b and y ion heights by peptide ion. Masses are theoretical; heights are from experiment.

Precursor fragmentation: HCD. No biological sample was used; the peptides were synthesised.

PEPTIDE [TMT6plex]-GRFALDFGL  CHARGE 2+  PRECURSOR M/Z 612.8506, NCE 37
132.102,5 y1;
189.123,9 y2;
331.203,3 b4^2;
336.192,2 y3;
387.745,4 b5^2;
443.293,2 b2;
445.258,100 b6^2;
518.792,5 b7^2;
547.303,8 b8^2;
590.361,2 b3;
661.398,1 b4;
774.482,1 b5;
889.509,6 b6;
1093.599,1 b8

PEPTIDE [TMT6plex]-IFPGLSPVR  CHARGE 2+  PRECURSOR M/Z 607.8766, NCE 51
175.119,93 y1;
274.187,4 y2;
343.254,100 b1;
371.240,21 y3;
458.272,10 y4;
490.323,75 b2;
571.356,4 y5;
587.375,5 b3;
628.378,10 y6;
644.397,56 b4;
725.430,16 y7;
757.481,8 b5;
844.513,3 b6;
872.499,6 y8

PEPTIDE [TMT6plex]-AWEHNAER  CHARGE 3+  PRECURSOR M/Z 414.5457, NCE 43
175.119,64 y1;
301.207,100 b1;
304.162,8 y2;
313.654,5 y5^2;
375.199,23 y3;
377.198,9 b4^2;
434.219,2 b5^2;
487.287,51 b2;
489.242,43 y4;
616.329,40 b3;
626.300,11 y5;
755.343,4 y6

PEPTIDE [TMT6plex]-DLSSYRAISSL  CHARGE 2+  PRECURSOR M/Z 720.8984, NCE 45
132.102,13 y1;
219.134,14 y2;
306.166,2 y3;
345.197,100 b1;
458.281,21 b2;
476.258,14 b6^2;
511.777,3 b7^2;
545.313,27 b3;
632.345,40 b4;
646.388,2 y6;
655.351,2 b10^2;
795.409,9 b5;
809.452,2 y7;
896.484,3 y8;
951.510,1 b6;
983.516,11 y9;
1096.600,10 y10

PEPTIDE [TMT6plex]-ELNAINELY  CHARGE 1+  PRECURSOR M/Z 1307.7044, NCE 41
359.213,74 b1;
472.297,38 b2;
586.340,100 b3;
657.377,32 b4;
770.461,6 b5;
884.504,5 b6

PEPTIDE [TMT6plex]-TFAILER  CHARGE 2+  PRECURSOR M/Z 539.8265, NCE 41
175.119,89 y1;
304.162,8 y2;
331.218,18 b1;
417.246,6 y3;
478.286,30 b2;
530.330,6 y4;
549.323,100 b3;
601.367,11 y5;
662.407,59 b4;
748.435,15 y6;
775.492,13 b5;
904.534,9 b6

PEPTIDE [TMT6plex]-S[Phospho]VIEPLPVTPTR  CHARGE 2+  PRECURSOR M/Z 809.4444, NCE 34
175.119,19 y1;
373.219,23 y3;
397.169,47 b1;
474.267,15 y4;
496.237,4 b2;
573.336,3 y5;
609.321,28 b3;
670.388,43 y6;
738.364,42 b4;
783.472,2 y7;
880.525,100 y8;
948.500,17 b6;
1009.568,30 y9;
1122.652,22 y10;
1144.622,3 b8;
1221.720,18 y11

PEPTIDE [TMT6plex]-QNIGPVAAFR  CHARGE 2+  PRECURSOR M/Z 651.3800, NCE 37
175.119,100 y1;
322.187,18 y2;
358.229,78 b1;
393.224,9 y3;
464.262,14 y4;
472.272,86 b2;
563.330,2 y5;
585.356,51 b3;
660.383,20 y6;
717.404,65 y7;
739.430,6 b5;
830.488,23 y8;
838.498,32 b6;
909.536,33 b7;
944.531,50 y9;
980.573,26 b8

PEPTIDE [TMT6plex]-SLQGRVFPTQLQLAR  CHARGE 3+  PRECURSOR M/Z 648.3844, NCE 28
175.119,100 y1;
246.156,8 y2;
317.202,12 b1;
359.240,6 y3;
386.237,93 b5^2;
430.286,12 b2;
435.772,15 b6^2;
463.775,18 y8^2;
487.299,7 y4;
509.306,44 b7^2;
537.309,15 y9^2;
557.832,8 b8^2;
558.345,21 b3;
600.383,13 y5;
608.356,15 b9^2;
615.366,5 b4;
672.385,58 b10^2;
693.404,7 y12^2;
728.441,12 y6;
728.927,21 b11^2;
757.434,5 y13^2;
792.957,58 b12^2;
813.976,6 y14^2;
829.489,7 y7;
849.499,29 b13^2;
885.017,52 b14^2;
926.542,43 y8;
1073.610,13 y9;
1172.679,10 y10

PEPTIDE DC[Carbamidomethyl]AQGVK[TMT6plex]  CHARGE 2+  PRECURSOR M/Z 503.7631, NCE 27
276.065,45 b2;
330.716,6 y4^2;
347.102,22 b3;
376.276,61 y1;
475.161,11 b4;
475.344,22 y2;
532.182,10 b5;
532.366,100 y3;
631.250,7 b6;
660.424,36 y4;
731.461,30 y5